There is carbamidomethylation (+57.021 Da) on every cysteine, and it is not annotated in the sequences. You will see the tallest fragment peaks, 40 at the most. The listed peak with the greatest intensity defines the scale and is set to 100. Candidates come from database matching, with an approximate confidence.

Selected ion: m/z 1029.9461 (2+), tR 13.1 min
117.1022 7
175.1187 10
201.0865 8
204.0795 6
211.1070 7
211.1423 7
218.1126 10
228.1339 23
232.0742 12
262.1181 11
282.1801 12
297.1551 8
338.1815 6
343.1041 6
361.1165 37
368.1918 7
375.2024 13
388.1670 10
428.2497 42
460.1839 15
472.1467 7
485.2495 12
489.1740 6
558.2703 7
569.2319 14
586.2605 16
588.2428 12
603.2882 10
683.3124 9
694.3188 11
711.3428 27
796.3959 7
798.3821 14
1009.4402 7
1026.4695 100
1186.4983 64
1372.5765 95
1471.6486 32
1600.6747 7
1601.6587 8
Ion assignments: 175.1187 y1 +R, 338.1815 y2 +Y, 485.2495 y3 +F, 711.3428 y5 +PE, 798.3821 y6 +S, 1026.4695 y8 +PM, 1186.4983 y9 +C, 1372.5765 y10 +W, 1471.6486 y11 +V, 1600.6747 y12 +E, 228.1339 b2 +VQ, 388.1670 b3 +C, 588.2428 b5 +AE, 694.3188 y5-NH3, 1009.4402 y8-NH3, 211.1070 b2-NH3, 201.0865 internal AE, 204.0795 internal CA-CO, 232.0742 internal CA, 343.1041 internal CAE-H2O, 361.1165 internal CAE, 460.1839 internal CAEV, 489.1740 internal QCAE
Candidates, best first: {"VQCAEVWCPMSPEFYR": "99%"}
Chemical formula: C91H131N23O26S3
Theoretical neutral mass: 2057.8798 Da
Backbone bonds with an ion: 12 of 15
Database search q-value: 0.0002
Measured neutral mass: 2057.878 Da
Stretches of unproven order: V1-Q2, P9-M10, P12-E13

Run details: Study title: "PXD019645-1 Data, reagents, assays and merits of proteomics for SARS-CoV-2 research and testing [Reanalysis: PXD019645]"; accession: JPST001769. Digestion of the proteins employed trypsin. Instrument of acquisition: Orbitrap Fusion Lumos.